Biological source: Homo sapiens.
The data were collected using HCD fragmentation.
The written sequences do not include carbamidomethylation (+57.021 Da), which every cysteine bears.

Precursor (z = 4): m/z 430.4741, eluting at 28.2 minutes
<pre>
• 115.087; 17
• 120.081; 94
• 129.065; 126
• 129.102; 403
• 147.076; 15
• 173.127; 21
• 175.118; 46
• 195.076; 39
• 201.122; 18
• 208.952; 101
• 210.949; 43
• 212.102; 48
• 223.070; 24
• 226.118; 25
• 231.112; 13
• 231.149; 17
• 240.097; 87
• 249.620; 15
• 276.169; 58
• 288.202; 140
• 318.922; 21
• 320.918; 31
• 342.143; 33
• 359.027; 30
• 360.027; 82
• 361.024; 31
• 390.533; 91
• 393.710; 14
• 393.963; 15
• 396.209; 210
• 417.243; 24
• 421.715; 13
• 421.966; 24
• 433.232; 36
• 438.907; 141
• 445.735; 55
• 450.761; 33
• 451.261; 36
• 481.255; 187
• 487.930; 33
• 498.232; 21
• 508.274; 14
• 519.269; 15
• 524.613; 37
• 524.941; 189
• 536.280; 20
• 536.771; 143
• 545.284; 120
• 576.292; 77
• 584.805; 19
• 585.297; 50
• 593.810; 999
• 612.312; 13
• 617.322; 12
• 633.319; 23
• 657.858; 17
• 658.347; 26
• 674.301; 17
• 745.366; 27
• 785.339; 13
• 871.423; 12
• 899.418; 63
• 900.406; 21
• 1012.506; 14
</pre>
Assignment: EQFKPQATRDLEKE
Estimated confidence: good, 90%
Modified residues: none; Molecular formula: C74H119N21O26; Calculated mass: 1717.8635 Da; Precursor error: +2.2 ppm; Measured neutral mass: 1717.867 Da
Labelled peaks: y5+ (633.319); y7++ (445.735); y8++ (481.255); y9++ (545.284); y10++ (593.810); y10+++ (396.209); y11++ (657.858); y11+++ (438.907); y12+++ (487.930); b13+++ (524.613); y9-H2O++ (536.280); y9-NH3++ (536.771); y10-H2O++ (584.805); y10-NH3++ (585.297); b2-H2O+ (240.097); b5-H2O+ (612.312); int PQ (226.118); imm(F) (120.081)